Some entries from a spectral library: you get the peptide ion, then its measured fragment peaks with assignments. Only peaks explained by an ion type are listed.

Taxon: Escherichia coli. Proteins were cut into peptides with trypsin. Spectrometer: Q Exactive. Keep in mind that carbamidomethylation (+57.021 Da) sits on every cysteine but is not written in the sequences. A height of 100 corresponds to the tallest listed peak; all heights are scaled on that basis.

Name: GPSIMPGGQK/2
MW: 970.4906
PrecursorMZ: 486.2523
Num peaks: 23
70.07 100 immonium P
84.08 7 immonium K-NH3
86.10 20 immonium L/I
104.05 12 immonium M
127.09 83 a2
129.10 10 y1-H2O
147.11 4 y1
155.08 54 b2
157.10 2 int PS-CO
173.13 8 int SI-CO
185.09 4 int PS
201.12 2 int SI
224.10 16 b3-H2O
242.11 31 b3
258.14 2 y2-NH3
327.20 10 a4
337.19 8 b4-H2O
340.16 12 int PGGQ
355.20 2 b4
389.22 4 y4
617.31 36 y6
730.39 10 y7
817.42 16 y8
Confidence in the match: firm